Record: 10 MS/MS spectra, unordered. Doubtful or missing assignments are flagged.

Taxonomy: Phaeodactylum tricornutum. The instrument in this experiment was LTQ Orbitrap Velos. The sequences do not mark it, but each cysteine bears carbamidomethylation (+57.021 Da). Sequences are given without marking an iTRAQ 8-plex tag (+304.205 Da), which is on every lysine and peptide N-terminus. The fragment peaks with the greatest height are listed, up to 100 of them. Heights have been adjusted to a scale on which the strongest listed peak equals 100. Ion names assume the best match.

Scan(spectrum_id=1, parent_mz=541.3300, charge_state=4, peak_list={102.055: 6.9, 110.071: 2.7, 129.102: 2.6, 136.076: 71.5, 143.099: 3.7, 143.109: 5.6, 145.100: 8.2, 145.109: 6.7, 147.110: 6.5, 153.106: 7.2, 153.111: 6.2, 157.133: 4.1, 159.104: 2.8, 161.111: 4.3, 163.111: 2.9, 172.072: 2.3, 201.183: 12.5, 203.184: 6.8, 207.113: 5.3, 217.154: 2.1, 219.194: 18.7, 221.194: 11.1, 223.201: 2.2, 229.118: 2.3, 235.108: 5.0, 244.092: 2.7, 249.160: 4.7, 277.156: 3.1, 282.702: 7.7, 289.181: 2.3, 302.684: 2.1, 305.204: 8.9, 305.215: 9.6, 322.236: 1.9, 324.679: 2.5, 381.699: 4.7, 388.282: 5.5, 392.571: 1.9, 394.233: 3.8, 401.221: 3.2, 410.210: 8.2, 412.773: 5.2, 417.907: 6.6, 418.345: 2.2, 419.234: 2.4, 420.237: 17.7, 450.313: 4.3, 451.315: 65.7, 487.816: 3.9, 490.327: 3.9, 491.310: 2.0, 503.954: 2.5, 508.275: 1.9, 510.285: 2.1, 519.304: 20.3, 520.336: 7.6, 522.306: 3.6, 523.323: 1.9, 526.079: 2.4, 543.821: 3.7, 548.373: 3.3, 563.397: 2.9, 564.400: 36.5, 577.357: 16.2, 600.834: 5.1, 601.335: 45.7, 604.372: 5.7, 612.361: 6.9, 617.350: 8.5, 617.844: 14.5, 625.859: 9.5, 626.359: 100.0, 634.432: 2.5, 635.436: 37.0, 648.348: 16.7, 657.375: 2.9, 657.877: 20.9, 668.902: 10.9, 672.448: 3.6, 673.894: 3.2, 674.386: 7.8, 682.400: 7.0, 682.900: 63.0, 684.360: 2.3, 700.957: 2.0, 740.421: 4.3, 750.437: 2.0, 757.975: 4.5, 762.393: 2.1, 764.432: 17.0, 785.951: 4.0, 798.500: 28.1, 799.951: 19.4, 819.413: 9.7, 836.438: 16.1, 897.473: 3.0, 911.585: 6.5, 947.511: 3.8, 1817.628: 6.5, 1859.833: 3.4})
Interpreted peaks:
y1 +K 451.315
y2 +I 564.400
y2++ 282.702
y3 +A 635.436
y4 +Y 798.500
y5 +L 911.585
y6++ +K 672.448
y7++ +G 700.957
y8++ +N 757.975
b1 +D 420.237
b2 +V 519.304
b3 +E 648.348
b4 +N 762.393
b5 +G 819.413
b6++ +K 626.359
b7++ +L 682.900
b8++ +Y 764.432
b9++ +A 799.951
b6-H2O++ 617.350
b6-NH3++ 617.844
b7-H2O++ 673.894
b7-NH3++ 674.386
a2 491.310
internal NG 172.072
internal YA-CO 207.113
internal VE 229.118
internal YA 235.108
internal EN 244.092
internal LY-CO 249.160
internal LY 277.156
internal GK 490.327
internal NGK 604.372
imm. E 102.055
imm. Y 136.076
intact tag 305.215
Rank 1: DVENGKLYAIK
P(correct): 99%
Lower-ranked matches: nothing close
Modifications: only the fixed ones; Precursor mass error: +1.6 ppm; Matched intensity: 61%; Bonds covered: 10 of 10

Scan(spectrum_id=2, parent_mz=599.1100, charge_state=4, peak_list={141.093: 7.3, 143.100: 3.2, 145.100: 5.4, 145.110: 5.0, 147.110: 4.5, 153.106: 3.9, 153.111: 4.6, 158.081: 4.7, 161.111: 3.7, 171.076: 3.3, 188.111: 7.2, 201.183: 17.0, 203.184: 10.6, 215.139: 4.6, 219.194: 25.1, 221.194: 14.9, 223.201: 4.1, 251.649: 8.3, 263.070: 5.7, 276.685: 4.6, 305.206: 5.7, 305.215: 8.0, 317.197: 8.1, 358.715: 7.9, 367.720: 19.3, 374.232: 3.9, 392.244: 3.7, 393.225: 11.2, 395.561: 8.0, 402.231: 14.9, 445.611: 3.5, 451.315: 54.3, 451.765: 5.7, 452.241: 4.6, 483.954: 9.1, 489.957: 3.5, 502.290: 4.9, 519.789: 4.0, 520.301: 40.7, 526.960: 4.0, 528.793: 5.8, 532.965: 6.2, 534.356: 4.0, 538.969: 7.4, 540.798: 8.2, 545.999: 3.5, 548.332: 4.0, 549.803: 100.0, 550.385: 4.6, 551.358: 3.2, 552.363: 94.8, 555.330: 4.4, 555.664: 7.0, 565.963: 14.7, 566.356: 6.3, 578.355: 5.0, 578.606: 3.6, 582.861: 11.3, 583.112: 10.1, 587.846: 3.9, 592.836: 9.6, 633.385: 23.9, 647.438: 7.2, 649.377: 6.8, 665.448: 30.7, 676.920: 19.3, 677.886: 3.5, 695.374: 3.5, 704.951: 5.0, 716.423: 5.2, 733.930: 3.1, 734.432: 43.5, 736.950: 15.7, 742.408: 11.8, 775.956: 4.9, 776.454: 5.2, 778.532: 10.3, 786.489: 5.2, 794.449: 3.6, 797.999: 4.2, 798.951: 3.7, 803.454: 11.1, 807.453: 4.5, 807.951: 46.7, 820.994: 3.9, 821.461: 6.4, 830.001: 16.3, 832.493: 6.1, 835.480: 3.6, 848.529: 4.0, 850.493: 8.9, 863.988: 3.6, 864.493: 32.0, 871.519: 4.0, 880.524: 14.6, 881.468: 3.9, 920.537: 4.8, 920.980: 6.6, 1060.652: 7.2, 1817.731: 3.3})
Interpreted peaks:
y1 +K 451.315
y2 +T 552.363
y2++ 276.685
y3 +L 665.448
y4 +L 778.532
y7++ +KDM[Oxidation] 736.950
y8++ +V 786.489
y9++ +S 830.001
y10++ +T 880.524
b1 +S 392.244
b2 +Q 520.301
b3 +L 633.385
b4 +T 734.432
b5 +S 821.461
b6 +V 920.537
b7++ +K 676.920
b9++ +DM[Oxidation] 807.951
b10++ +L 864.493
y2-H2O 534.356
y3-H2O 647.438
y7-CH4SO++ 704.951
y9-CH4SO++ 797.999
y9-H2O++ 820.994
y10-CH4SO++ 848.529
y10-H2O++ 871.519
b2-H2O 502.290
b4-H2O 716.423
b5-H2O 803.454
b9-H2O++ 798.951
precursor-CH4SO++++ 582.861
internal LT 215.139
internal DM[Oxidation] 263.070
internal KD 548.332
internal KDM[Oxidation] 695.374
intact tag 305.215
precursor-CH4SO++++ iso1 583.112
Rank 1: SQLTSVKDM[Oxidation]LLTK as its M+1 isotope
P(correct): 99%
Lower-ranked matches: nothing close
Modifications: oxidation on M9; Matched intensity: 52%; Bonds covered: 11 of 12

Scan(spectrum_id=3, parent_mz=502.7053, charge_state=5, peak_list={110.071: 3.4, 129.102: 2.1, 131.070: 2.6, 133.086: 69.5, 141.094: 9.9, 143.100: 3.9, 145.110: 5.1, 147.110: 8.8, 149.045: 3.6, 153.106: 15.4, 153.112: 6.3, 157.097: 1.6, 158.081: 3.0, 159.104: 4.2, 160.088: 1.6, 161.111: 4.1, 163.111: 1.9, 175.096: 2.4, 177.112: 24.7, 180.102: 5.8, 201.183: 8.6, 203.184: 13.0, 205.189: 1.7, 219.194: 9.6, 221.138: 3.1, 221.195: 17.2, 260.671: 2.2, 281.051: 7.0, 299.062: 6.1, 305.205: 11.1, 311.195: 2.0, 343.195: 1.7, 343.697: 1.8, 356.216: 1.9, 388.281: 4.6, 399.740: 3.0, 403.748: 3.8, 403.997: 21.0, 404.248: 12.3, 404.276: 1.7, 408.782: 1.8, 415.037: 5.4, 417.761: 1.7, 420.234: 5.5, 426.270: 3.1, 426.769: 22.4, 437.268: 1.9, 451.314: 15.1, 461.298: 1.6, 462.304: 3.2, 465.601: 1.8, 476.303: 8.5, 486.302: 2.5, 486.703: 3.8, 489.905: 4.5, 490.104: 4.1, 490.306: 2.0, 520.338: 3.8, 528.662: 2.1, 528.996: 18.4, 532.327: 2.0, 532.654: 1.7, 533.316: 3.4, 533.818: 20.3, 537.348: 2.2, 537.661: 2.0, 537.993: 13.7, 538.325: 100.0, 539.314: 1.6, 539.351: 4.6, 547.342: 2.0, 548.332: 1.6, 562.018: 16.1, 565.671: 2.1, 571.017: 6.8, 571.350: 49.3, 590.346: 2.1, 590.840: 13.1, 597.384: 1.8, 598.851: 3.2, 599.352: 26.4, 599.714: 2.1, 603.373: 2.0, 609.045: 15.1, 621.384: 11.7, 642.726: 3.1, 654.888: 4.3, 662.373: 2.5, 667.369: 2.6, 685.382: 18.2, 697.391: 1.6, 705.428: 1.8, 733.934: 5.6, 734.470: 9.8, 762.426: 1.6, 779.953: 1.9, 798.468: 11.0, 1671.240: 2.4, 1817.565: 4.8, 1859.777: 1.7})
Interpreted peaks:
y1 +K 451.314
y3 +M[Oxidation]S 685.382
y3++ 343.195
y4 +L 798.468
y4++ 399.740
y8++ 779.953
b1 +D 420.234
b2++ +K 426.769
b3++ +V 476.303
b4++ +D 533.818
b5++ +N 590.840
b6+++ +K 538.325
b7+++ +V 571.350
b8+++ +L 609.045
y2-H2O 520.338
y2-H2O++ 260.671
y3-CH4SO 621.384
y3-H2O 667.369
y3-CH4SO++ 311.195
y4-CH4SO 734.470
b2-H2O++ 417.761
precursor-CH4SO^5 489.905
internal DNK 662.373
precursor-CH4SO^5 iso1 490.104
precursor-CH4SO^5 iso2 490.306
Rank 1: DKVDNKVLM[Oxidation]SK
P(correct): 99%
Lower-ranked matches: nothing close
Modifications: oxidation on M9; Precursor mass error: -4.7 ppm; Matched intensity: 41%; Bonds covered: 9 of 10

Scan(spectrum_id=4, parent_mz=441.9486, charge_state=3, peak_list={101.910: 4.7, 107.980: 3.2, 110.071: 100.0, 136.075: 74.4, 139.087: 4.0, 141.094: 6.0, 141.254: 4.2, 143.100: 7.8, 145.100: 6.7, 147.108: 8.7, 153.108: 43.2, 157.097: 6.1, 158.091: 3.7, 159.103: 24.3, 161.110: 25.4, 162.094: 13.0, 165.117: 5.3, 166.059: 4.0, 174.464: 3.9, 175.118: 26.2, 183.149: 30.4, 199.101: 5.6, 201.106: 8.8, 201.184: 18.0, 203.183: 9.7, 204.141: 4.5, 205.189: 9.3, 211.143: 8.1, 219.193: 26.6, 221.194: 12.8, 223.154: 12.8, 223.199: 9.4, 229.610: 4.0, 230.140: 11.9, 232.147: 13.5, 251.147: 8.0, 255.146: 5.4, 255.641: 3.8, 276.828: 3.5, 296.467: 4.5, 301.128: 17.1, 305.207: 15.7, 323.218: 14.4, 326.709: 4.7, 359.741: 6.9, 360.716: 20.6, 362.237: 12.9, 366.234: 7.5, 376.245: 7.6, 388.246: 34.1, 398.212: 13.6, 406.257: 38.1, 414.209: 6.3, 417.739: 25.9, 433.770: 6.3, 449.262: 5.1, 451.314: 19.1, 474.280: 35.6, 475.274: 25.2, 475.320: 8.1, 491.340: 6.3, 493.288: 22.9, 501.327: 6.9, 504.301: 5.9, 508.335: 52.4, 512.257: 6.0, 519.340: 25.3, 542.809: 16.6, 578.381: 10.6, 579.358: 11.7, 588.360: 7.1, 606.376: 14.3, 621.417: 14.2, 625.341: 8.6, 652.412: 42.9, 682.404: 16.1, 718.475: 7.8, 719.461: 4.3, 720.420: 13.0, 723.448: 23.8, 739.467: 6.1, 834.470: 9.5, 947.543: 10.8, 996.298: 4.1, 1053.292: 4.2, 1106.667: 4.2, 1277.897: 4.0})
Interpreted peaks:
y1 +K 451.314
y2 +G 508.335
y3 +I 621.417
y4 +P 718.475
y4++ 359.741
b1 +T 406.257
b2 +S 493.288
b3 +I 606.376
b2-H2O 475.274
b3-H2O 588.360
a3 578.381
intact tag 305.207
Rank 1: TSIPIGK
P(correct): 90%
Lower-ranked matches: nothing close
Modifications: only the fixed ones; Precursor mass error: -10.8 ppm; Matched intensity: 18%; Bonds covered: 6 of 6

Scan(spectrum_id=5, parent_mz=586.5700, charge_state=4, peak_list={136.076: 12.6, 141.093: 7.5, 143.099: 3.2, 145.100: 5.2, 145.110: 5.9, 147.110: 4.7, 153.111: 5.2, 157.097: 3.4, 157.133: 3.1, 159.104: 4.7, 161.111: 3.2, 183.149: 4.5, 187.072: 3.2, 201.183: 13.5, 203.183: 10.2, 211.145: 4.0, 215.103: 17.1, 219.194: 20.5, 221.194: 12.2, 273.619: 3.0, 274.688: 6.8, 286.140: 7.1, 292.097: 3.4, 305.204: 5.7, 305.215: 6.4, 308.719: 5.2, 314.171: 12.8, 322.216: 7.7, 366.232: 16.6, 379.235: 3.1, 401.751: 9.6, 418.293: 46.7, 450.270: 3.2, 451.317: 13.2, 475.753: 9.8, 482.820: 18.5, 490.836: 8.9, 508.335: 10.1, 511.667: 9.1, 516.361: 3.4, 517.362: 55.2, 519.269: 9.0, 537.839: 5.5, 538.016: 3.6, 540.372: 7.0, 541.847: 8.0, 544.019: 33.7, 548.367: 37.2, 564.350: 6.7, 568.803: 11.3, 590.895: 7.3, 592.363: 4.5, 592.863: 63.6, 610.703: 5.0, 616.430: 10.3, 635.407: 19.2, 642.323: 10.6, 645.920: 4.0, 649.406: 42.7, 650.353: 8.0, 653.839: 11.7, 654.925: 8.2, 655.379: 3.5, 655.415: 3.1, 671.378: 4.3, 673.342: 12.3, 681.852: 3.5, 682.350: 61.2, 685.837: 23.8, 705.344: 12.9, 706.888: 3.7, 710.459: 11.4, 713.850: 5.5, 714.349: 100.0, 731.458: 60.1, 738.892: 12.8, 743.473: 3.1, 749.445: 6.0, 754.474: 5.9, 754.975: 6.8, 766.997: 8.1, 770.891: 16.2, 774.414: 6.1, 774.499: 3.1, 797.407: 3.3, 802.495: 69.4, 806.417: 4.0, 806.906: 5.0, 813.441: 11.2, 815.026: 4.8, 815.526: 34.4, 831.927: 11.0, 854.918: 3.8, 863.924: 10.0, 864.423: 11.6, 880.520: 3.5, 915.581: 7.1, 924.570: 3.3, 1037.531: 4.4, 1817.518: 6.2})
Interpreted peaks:
y1 +K 451.317
y2 +G 508.335
y3 +M[Oxidation] 655.379
y5 +GT 813.441
y6++ +H 475.753
y7 +S 1037.531
y7++ 519.269
y8++ +V 568.803
y9++ +M[Oxidation] 642.323
y10++ +S 685.837
y11++ +G 714.349
y12++ +L 770.891
y13++ +A 806.417
y14++ +D 863.924
b1 +I 418.293
b2 +V 517.362
b3 +V 616.430
b4 +D 731.458
b5 +A 802.495
b6 +L 915.581
y5-CH4SO 749.445
y10-CH4SO++ 653.839
y11-CH4SO++ 682.350
y11-H2O++ 705.344
y12-CH4SO++ 738.892
y13-CH4SO++ 774.414
y13-H2O++ 797.407
y14-CH4SO++ 831.927
y14-H2O++ 854.918
a5 774.499
internal VDA 286.140
internal GSM[Oxidation] 292.097
internal VVD 314.171
intact tag 305.215
y13++ iso1 806.906
y14++ iso1 864.423
Rank 1: IVVDALGSM[Oxidation]VSHGTM[Oxidation]GK as its M+1 isotope
P(correct): 99%
Lower-ranked matches: nothing close
Modifications: oxidation on M9 and oxidation on M15; Matched intensity: 51%; Bonds covered: 15 of 16

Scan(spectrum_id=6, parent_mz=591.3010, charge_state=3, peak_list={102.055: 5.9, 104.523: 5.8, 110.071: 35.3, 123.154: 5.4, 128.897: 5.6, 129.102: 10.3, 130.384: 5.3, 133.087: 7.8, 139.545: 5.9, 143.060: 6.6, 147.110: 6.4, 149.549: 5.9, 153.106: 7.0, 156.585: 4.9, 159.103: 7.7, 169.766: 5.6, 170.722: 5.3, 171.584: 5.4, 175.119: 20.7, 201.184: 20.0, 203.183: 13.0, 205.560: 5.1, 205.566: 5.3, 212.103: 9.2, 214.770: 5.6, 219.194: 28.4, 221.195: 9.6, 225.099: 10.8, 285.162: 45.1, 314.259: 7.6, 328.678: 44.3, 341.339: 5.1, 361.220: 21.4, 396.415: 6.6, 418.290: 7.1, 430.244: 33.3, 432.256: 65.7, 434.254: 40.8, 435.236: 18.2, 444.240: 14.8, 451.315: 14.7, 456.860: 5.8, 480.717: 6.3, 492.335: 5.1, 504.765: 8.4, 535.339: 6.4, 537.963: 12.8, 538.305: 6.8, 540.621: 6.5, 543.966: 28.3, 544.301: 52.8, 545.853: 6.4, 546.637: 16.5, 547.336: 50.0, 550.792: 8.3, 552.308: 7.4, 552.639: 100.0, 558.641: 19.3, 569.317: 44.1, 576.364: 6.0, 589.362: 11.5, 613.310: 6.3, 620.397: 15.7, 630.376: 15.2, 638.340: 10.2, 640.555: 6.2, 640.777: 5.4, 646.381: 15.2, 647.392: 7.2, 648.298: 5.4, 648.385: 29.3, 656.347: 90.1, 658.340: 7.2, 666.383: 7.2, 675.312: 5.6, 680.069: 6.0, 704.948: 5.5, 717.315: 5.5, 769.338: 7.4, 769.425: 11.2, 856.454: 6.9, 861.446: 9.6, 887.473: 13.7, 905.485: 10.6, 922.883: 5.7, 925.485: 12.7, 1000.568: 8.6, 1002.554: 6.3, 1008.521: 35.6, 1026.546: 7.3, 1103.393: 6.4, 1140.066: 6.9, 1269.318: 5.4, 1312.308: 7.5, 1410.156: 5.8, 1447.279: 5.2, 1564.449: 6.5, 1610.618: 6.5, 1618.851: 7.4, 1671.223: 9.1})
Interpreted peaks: no assignments
Rank 1: none found

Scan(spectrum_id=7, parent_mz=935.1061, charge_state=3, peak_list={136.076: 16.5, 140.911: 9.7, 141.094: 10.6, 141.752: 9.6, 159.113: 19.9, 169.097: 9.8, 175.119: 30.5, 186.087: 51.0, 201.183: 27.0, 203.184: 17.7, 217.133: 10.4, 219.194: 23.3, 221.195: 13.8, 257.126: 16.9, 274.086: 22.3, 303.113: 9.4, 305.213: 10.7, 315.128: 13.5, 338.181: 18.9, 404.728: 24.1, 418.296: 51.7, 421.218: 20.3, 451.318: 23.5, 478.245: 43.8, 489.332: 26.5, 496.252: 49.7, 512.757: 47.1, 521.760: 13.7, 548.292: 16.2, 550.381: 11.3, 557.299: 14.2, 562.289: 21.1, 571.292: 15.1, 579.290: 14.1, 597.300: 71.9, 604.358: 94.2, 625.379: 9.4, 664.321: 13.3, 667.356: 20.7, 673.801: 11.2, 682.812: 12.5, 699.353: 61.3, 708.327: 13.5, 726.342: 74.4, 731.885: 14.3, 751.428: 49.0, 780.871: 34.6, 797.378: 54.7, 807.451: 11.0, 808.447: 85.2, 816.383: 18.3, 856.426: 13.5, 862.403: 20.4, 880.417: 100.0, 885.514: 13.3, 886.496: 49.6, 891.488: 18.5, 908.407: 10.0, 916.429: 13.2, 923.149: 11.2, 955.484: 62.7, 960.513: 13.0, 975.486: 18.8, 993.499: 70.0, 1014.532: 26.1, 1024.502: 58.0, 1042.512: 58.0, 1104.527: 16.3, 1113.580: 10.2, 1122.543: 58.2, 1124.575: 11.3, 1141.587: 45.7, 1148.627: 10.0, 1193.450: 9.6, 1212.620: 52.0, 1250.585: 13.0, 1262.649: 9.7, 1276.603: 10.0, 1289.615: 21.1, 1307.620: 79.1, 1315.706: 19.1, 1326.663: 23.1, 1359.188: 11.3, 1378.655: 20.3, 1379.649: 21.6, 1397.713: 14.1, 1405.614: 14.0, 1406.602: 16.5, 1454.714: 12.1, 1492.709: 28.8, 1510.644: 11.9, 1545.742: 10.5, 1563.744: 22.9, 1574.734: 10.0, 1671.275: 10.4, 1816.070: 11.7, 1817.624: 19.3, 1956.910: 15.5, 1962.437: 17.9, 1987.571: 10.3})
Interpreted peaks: no assignments
Rank 1: unassigned

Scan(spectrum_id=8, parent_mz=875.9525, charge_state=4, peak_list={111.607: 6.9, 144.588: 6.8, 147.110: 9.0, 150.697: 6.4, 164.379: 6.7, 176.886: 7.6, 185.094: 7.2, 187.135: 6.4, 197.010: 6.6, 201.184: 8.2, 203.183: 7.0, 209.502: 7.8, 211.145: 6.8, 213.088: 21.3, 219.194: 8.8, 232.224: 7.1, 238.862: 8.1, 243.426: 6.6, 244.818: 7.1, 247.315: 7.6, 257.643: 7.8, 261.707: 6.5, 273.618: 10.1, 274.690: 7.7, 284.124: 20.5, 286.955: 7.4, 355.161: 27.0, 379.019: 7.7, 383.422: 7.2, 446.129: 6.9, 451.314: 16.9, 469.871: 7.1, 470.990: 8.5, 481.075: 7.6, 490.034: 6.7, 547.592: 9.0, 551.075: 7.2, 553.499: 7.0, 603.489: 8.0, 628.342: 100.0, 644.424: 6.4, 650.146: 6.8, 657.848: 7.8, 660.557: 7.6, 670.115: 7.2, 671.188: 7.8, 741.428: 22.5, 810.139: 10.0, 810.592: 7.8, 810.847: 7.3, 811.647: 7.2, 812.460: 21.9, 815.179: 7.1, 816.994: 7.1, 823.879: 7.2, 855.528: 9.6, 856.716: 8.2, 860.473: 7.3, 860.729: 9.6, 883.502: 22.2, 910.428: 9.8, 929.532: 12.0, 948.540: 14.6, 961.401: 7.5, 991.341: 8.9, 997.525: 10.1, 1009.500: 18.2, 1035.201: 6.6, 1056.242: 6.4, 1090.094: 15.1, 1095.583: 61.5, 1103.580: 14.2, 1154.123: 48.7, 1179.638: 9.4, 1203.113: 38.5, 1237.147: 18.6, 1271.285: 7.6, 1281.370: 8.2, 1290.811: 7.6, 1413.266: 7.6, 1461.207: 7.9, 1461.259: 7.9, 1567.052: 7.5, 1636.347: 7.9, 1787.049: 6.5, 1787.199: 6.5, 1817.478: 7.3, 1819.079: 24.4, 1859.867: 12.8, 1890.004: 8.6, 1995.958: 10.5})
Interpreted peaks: no assignments
Rank 1: none found

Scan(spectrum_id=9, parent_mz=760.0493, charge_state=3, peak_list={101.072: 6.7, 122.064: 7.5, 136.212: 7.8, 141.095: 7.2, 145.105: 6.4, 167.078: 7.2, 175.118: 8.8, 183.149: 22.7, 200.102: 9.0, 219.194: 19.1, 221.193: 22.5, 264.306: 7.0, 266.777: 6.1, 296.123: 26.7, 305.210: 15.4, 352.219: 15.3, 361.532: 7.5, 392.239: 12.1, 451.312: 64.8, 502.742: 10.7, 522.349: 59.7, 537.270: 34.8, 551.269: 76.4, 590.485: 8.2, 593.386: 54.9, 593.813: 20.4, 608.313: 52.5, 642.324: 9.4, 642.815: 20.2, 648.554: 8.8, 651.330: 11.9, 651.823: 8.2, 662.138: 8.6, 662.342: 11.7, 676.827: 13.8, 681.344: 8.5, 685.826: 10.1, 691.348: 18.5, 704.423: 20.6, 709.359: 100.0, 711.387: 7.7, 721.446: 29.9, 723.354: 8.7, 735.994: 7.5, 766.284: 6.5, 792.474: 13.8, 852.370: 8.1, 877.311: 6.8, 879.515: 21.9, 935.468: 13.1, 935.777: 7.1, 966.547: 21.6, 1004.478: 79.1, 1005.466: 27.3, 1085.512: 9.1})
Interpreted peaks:
y1 +K 451.312
y2 +A 522.349
y3 +A 593.386
y4 +Q 721.446
y5 +A 792.474
y6 +S 879.515
y7 +S 966.547
b1 +S 392.239
b3 +TD 608.313
b4 +T 709.359
b6 +PQ[Deamidated] 935.468
y4-NH3 704.423
b4-H2O 691.348
b7-H3PO4 1004.478
internal AQ 200.102
imm. Q 101.072
intact tag 305.210
b7-H3PO4 iso1 1005.466
Rank 1: STDTPQ[Deamidated]S[Phospho]PLSSAQAAK
P(correct): 90%
Lower-ranked matches: nothing close
Modifications: deamidation on Q6 and phosphorylation on S7; Precursor mass error: -4.0 ppm; Matched intensity: 56%; Bonds covered: 11 of 15

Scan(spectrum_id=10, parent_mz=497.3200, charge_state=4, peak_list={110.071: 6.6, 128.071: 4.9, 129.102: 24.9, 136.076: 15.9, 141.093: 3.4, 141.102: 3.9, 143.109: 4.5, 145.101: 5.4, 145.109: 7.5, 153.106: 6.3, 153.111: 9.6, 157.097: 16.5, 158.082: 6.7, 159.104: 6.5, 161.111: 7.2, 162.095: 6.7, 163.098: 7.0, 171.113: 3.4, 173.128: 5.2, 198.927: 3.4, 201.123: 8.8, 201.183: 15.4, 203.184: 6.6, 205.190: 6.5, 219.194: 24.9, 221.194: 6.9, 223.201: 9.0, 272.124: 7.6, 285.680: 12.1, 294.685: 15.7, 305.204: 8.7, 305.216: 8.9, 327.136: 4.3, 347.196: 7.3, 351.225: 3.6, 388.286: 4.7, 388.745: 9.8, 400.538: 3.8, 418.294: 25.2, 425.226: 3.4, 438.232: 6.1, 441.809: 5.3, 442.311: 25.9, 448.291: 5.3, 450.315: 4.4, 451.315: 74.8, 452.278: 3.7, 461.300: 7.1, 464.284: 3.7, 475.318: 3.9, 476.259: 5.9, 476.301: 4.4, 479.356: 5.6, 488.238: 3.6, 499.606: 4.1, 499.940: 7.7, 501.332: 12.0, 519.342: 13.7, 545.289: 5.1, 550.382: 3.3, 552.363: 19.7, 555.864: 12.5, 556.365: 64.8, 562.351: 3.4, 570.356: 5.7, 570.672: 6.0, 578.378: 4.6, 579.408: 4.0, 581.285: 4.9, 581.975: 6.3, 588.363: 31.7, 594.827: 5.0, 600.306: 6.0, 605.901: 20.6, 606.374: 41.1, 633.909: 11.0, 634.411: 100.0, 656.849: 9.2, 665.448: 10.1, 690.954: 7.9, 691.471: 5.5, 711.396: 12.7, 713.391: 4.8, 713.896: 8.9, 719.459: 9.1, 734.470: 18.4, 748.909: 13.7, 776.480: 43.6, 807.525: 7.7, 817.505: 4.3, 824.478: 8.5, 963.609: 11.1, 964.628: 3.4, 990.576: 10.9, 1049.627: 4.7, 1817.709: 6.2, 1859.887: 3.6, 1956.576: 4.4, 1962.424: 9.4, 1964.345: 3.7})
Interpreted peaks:
y1 +K 451.315
y2++ +K 442.311
y4++ +DL 556.365
y5++ +V 605.901
y6++ +G 634.411
y7++ +L 690.954
y8++ +S 734.470
b1 +L 418.294
b2 +T 519.342
b3 +S 606.374
b4 +L 719.459
b5 +G 776.480
b7 +VD 990.576
b2-H2O 501.332
b3-H2O 588.363
a3 578.378
a4 691.471
internal GV-CO 129.102
internal GV 157.097
internal LG 171.113
internal SL-CO 173.128
internal SL 201.123
internal GVD 272.124
intact tag 305.216
Rank 1: LTSLGVDLKK
P(correct): 99%
Lower-ranked matches: nothing close
Modifications: only the fixed ones; Precursor mass error: -7.2 ppm; Matched intensity: 52%; Bonds covered: 9 of 9